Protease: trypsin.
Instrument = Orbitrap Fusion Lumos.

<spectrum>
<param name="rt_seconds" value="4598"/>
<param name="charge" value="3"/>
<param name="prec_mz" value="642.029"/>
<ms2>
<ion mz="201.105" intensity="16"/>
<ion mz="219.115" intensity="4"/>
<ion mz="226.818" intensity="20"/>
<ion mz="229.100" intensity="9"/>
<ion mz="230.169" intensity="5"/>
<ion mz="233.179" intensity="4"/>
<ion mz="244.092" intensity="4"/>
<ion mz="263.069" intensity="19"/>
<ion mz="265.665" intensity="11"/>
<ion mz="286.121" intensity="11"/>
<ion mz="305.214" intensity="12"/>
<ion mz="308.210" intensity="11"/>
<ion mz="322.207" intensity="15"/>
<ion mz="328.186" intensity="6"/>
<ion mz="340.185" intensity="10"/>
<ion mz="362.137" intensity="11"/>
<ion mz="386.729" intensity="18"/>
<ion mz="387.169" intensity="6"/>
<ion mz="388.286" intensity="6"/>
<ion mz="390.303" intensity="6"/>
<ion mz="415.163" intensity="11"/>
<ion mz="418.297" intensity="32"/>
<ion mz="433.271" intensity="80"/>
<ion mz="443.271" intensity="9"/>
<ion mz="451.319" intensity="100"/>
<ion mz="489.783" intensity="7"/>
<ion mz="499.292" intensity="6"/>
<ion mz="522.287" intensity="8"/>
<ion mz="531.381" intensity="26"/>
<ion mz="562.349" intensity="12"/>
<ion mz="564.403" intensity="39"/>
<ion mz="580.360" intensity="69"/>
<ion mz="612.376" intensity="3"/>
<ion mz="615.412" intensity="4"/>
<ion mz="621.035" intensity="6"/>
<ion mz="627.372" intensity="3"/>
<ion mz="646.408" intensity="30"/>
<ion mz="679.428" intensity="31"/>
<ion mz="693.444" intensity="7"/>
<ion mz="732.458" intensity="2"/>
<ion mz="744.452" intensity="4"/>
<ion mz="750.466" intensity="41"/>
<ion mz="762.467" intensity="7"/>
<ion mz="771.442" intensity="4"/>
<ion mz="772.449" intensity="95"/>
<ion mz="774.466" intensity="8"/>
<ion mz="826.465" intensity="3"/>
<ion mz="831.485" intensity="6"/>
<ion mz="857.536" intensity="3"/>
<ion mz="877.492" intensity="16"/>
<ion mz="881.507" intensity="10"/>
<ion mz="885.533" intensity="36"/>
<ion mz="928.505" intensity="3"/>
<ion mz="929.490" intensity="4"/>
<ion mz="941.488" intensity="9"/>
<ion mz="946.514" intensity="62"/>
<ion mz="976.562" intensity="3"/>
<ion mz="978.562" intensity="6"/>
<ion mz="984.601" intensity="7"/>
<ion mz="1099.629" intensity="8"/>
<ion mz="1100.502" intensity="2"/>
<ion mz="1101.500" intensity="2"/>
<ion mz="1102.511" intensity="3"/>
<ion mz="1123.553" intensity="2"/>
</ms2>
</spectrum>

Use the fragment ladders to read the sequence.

The uncharged mass of the precursor at m/z 642.029 (3+) is 1923.065 Da.

y series from the C-terminal end, starting value H2O + H+ (19.018):
y1 451.319: +432.301 = K(+304.21)
y2 564.403: +113.084 = L/I
y3 693.444: +129.041 = E
y4 750.466: +57.022 = G
y5 881.507: +131.041 = M
y6 978.562: +97.055 = P
Beyond the last y ion, up to the whole peptide (MH+): 945.51 = a gap that this step does not resolve

Stepping through the b ions from the N-terminus, beginning from a proton (1.007):
b1 418.297: +417.290 = L/I with the terminal +304.21
b2 531.381: +113.084 = L/I
b3 646.408: +115.027 = D
b4 774.466: +128.058 = Q
b5 831.485: +57.019 = G
b6 946.514: +115.029 = D

[+304.2071]-LLDQGDPMGEIK[+304.2071] matches; calculated mass 1923.063 Da. The steps do not tell L from I, so the letters chosen there are not shown by the ladders.

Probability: 99%
Fragment annotation:
ion	m/z
y(1)	451.319
b(6)	946.514
y(4)	750.466
y(2)	564.403
b(1)	418.297
b(3)	646.408
b(2)	531.381
cleaved tag	305.214
PMGE internal	415.163
PMG internal	286.121
y(5)	881.507
b(4)	774.466
y(3)	693.444
y(6)++	489.783
a(1)	390.303
b(5)	831.485
y(6)	978.562
b(6)-NH3	929.490
b(6)-H2O	928.505
y(4)-H2O	732.458
Another precursor seems to contribute: [+304.2071]-QPLELVDM[+15.9949]VEK[+304.2071] [z=3] - y(2) 580.360, y(3) 679.428, b(4) 772.449, y(4) 826.465, b(5) 885.533, y(5) 941.488, b(6) 984.601, b(7) 1099.629